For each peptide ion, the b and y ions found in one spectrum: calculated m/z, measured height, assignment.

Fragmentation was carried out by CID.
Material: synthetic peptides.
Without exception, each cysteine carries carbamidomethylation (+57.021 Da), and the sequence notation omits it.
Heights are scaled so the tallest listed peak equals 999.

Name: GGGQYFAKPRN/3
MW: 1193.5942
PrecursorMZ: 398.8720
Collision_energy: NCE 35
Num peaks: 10
115.050 10 b2
172.072 20 b3
293.177 20 y5++
300.130 20 b4
366.711 50 y6++
386.215 50 y3
448.243 210 y7++
512.272 130 y8++
540.783 999 y9++
569.294 20 y10++

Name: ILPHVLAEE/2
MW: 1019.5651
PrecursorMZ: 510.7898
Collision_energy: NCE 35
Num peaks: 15
148.060 30 y1
227.175 220 b2
277.103 50 y2
348.140 100 y3
349.179 20 y6++
397.706 120 y7++
437.263 80 b8++
454.248 50 y8++
461.224 80 y4
560.293 80 y5
673.440 220 b6
744.477 230 b7
794.404 999 y7
873.519 370 b8
907.488 30 y8

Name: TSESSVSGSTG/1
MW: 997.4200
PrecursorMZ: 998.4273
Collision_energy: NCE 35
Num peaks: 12
405.162 83 b4
408.173 111 y5
507.241 139 y6
591.262 916 b6
594.273 139 y7
678.294 166 b7
681.305 416 y8
735.316 333 b8
810.348 83 y9
822.348 888 b9
897.380 83 y10
923.395 999 b10

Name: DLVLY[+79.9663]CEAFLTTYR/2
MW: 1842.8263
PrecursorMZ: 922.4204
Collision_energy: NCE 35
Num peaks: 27
328.187 100 b3
338.182 110 y2
439.230 490 y3
441.271 60 b4
540.278 999 y4
580.774 10 y9++
653.362 839 y5
684.300 170 b5
702.289 60 y10++
758.831 999 y11++
800.430 869 y6
808.365 519 y12++
844.331 110 b6
864.907 150 y13++
871.467 410 y7
973.374 230 b7
1000.510 220 y8
1044.411 579 b8
1160.541 689 y9
1191.479 659 b9
1304.563 839 b10
1403.570 669 y10
1405.611 420 b11
1506.659 20 b12
1516.654 410 y11
1615.723 10 y12
1669.722 30 b13

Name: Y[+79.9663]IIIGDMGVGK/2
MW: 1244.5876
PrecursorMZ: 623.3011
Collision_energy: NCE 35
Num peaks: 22
204.134 40 y2
303.203 30 y3
332.160 10 y7++
357.121 250 b2
360.224 50 y4
388.702 10 y8++
445.244 20 y9++
470.205 500 b3
491.265 60 y5
501.786 30 y10++
583.289 490 b4
606.292 100 y6
640.311 30 b5
663.313 999 y7
755.338 40 b6
776.397 739 y8
886.378 60 b7
889.481 380 y9
943.399 30 b8
1002.565 20 y10
1042.468 170 b9
1099.489 40 b10

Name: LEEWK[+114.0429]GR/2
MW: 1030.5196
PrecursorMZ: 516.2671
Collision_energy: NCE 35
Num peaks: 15
175.119 40 y1
232.140 260 y2
243.134 480 b2
330.682 10 y4++
372.177 170 b3
395.204 160 y5++
429.211 40 b6++
459.725 509 y6++
474.278 330 y3
558.256 80 b4
660.358 509 y4
789.400 999 y5
800.394 180 b5
857.415 20 b6
918.443 50 y6

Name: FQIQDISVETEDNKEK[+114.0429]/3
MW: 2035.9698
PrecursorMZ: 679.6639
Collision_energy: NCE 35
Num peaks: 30
259.650 20 y3++
261.156 80 y1
276.134 340 b2
316.672 30 y4++
374.185 20 y5++
389.218 80 b3
390.198 50 y2
438.707 20 y6++
489.230 70 y7++
517.277 40 b4
518.293 70 y3
553.752 50 y8++
603.286 60 y9++
632.304 170 b5
646.802 110 y10++
703.344 80 y11++
745.388 120 b6
747.363 210 y5
760.857 160 y12++
824.887 300 y13++
832.420 50 b7
876.406 100 y6
881.429 999 y14++
888.918 80 b15++
931.488 50 b8
945.458 70 y15++
977.453 120 y7
1060.531 30 b9
1106.496 60 y8
1292.596 20 y10

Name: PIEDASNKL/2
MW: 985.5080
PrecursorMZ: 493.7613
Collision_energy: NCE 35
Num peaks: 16
211.144 290 b2
260.197 40 y2
340.187 190 b3
374.240 30 y3
428.214 240 b8++
445.235 20 y8++
455.214 260 b4
461.272 110 y4
526.251 120 b5
532.309 240 y5
613.283 100 b6
647.336 230 y6
727.326 90 b7
776.378 999 y7
855.421 110 b8
889.463 150 y8

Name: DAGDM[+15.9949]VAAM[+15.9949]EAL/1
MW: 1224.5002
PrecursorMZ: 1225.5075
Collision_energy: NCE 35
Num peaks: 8
479.217 10 y4
605.224 30 b6
621.291 20 y6
676.261 70 b7
747.298 150 b8
894.333 170 b9
1023.376 460 b10
1094.413 999 b11

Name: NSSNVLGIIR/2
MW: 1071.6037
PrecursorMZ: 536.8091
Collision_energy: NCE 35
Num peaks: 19
175.119 80 y1
202.082 210 b2
288.203 450 y2
289.114 80 b3
401.287 100 y3
403.157 70 b4
436.272 40 y8++
458.309 779 y4
479.788 90 y9++
502.226 500 b5
571.393 999 y5
615.310 260 b6
670.461 200 y6
672.331 40 b7
784.504 350 y7
785.415 310 b8
871.536 589 y8
898.499 110 b9
958.568 20 y9

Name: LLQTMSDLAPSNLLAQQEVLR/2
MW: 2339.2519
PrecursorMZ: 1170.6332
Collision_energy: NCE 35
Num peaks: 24
516.314 10 y4
644.373 40 y5
772.431 70 y6
789.381 20 b7
843.468 150 y7
902.465 40 b8
956.552 150 y8
973.502 150 b9
993.520 10 y18++
1057.549 20 y19++
1069.636 30 y9
1070.555 20 b10
1183.679 20 y10
1270.711 20 y11
1271.630 20 b12
1367.764 999 y12
1384.714 30 b13
1438.801 220 y13
1497.798 30 b14
1551.885 50 y14
1568.835 20 b15
1666.912 20 y15
1696.894 10 b16
1753.944 40 y16

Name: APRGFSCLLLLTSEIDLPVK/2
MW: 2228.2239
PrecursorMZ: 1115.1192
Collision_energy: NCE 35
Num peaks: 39
325.198 10 b3
343.234 110 y3
456.318 240 y4
558.305 20 b10++
571.345 40 y5
614.363 20 y11++
665.371 10 b12++
684.429 40 y6
727.447 20 y13++
773.408 20 b14++
776.351 20 b7
807.463 10 y14++
813.472 20 y7
829.950 20 b15++
850.979 20 y15++
887.464 50 b16++
889.435 40 b8
900.504 70 y8
944.006 30 b17++
953.024 10 y17++
992.532 50 b18++
1001.551 150 y9
1002.519 140 b9
1031.074 150 y18++
1042.066 130 b19++
1079.601 50 y19++
1115.603 10 b10
1227.719 50 y11
1228.687 250 b11
1329.735 110 b12
1340.804 50 y12
1416.767 50 b13
1545.809 110 b14
1613.918 30 y14
1658.893 110 b15
1700.950 20 y15
1773.920 999 b16
1887.004 629 b17
1905.040 40 y17